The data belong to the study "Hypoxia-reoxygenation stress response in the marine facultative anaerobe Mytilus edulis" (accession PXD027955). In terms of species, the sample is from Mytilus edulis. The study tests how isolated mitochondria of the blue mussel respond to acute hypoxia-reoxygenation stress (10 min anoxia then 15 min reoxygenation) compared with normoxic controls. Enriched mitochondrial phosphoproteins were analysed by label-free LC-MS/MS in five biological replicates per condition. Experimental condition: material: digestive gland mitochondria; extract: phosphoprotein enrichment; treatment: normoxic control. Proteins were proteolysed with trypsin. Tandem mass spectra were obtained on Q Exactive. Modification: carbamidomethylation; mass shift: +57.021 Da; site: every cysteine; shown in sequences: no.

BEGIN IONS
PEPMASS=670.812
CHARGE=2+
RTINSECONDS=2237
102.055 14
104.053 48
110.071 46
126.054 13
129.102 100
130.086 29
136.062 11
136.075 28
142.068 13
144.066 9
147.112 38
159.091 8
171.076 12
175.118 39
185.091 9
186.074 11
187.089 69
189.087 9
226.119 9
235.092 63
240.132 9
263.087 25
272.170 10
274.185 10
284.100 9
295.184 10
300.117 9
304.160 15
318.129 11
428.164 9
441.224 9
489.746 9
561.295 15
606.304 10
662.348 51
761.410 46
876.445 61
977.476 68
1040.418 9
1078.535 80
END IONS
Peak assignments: 175.118 -> y1+; 304.160 -> y2+; 561.295 -> y4+; 662.348 -> y5+; 761.410 -> y6+; 876.445 -> y7+; 977.476 -> y8+; 1078.535 -> y9+; 263.087 -> b2+; 235.092 -> a2+; 300.117 -> int TTD-H2O; 318.129 -> int TTD; 102.055 -> E immonium; 104.053 -> M immonium
ID: MMTTDVTKEER (prob. 99%)
Modified residues: none
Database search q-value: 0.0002
Organism: Mytilus edulis
Order taken from the database: K8-E9